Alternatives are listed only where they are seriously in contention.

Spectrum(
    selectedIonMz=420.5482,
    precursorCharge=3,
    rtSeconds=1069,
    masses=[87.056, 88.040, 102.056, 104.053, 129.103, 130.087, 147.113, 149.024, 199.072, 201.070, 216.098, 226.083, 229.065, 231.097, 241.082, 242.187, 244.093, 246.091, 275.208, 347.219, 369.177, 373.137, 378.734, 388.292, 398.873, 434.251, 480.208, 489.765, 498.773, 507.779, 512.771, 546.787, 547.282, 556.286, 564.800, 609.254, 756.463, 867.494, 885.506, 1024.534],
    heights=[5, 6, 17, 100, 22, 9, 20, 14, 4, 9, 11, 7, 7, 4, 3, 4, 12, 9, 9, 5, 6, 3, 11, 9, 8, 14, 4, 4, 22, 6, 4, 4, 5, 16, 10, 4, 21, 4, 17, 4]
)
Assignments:
m/z 147.113: y1 +K
m/z 275.208: y2 +K
m/z 388.292: y3 +L
m/z 756.463: y6 +KEE[Dehydrated]
m/z 378.734: y6^2
m/z 885.506: y7 +E
m/z 507.779: y8^2 +E
m/z 564.800: y9^2 +N
m/z 246.091: b2 +MN
m/z 129.103: y1-H2O
m/z 130.087: y1-NH3
m/z 867.494: y7-H2O
m/z 434.251: y7-H2O^2
m/z 498.773: y8-H2O^2
m/z 556.286: y9-NH3^2
m/z 229.065: b2-NH3
m/z 216.098: int(NE-CO)
m/z 226.083: int(NE-H2O)
m/z 241.082: int(EE[Dehydrated])
m/z 242.187: int(LK)
m/z 244.093: int(NE)
m/z 369.177: int(KEE[Dehydrated])
m/z 373.137: int(NEE)
m/z 87.056: N immonium
m/z 102.056: E immonium
m/z 104.053: M immonium
Call: MNEEKEE[Dehydrated]LKK - low / MNEEKE[Dehydrated]ELKK - low
The fragments leave the site open.
Protein's organism: Homo sapiens
Measured neutral mass: 1258.623 Da

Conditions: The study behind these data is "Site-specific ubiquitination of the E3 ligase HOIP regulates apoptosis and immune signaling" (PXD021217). The analysed material came from Homo sapiens. Digestion: trypsin. Acquisition: HCD on Q Exactive.